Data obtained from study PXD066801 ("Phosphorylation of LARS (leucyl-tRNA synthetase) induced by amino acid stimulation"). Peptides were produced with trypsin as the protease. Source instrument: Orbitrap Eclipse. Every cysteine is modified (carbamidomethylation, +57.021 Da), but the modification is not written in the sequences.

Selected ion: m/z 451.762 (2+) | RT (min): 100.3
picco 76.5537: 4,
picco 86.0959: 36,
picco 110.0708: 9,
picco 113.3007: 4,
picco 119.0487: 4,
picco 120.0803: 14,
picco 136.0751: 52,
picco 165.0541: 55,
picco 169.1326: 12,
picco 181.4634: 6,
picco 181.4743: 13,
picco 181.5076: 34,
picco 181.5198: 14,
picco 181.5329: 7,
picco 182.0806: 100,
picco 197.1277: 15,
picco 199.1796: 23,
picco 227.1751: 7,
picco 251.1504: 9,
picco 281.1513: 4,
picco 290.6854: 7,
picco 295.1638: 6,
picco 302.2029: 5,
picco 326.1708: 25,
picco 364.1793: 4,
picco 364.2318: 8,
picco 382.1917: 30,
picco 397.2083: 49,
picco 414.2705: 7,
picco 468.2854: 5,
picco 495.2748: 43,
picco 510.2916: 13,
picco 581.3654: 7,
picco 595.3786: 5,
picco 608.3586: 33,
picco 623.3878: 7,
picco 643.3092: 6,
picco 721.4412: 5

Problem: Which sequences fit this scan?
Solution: MIHILLY, good, 95%

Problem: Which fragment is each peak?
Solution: 182.0806 (y1 +Y) | 295.1638 (y2 +L) | 382.1917 (b3 +MIH) | 495.2748 (b4 +I) | 608.3586 (b5 +L) | 721.4412 (b6 +L) | 364.1793 (b3-18) | 199.1796 (int IL-28) | 227.1751 (int IL) | 251.1504 (int IH) | 364.2318 (int IHI) | 86.0959 (imm L/I) | 110.0708 (imm H) | 136.0751 (imm Y)

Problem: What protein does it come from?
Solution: 26S proteasome non-ATPase regulatory subunit 10 (PSMD10, O75832), residues 154 to 160.

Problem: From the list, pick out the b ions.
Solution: b3, b4, b5 and b6.

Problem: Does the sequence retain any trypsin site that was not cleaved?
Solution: None present.